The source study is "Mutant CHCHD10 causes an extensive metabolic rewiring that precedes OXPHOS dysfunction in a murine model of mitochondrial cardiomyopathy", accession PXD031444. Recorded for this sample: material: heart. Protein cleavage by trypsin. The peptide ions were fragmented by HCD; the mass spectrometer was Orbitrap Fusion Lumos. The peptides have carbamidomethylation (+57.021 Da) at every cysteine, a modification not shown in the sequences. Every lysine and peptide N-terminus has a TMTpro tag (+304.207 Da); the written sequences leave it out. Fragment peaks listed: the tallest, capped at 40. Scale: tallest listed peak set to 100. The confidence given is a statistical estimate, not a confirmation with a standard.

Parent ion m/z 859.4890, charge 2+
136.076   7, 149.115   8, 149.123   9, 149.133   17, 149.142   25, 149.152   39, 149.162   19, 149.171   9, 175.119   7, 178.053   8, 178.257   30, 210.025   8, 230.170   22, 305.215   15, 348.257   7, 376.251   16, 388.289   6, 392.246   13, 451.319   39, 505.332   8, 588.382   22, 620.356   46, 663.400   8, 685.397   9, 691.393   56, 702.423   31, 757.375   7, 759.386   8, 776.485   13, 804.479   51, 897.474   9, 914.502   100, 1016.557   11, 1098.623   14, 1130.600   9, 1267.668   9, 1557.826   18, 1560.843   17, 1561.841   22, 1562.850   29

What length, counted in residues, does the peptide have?
10 residues.

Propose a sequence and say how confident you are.
SLDAIPDNHK
Match confidence: 99%

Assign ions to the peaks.
451.32 y1 +K; 588.38 y2 +H; 702.42 y3 +N; 914.50 y5 +PD; 1098.62 y7 +AI; 392.25 b1 +S; 505.33 b2 +L; 620.36 b3 +D; 691.39 b4 +A; 804.48 b5 +I; 1016.56 b7 +PD; 1130.60 b8 +N; 1267.67 b9 +H; 685.40 y3-NH3; 897.47 y5-NH3; 663.40 a4; 776.49 a5; 305.22 cleaved tag

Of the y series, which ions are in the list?
y1, y2, y3, y5 and y7.

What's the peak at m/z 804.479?
Peak at m/z 804.479, assigned b5: the first 5 residues (SLDAI), charge 1+.

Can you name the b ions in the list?
b1, b2, b3, b4, b5, b7, b8 and b9.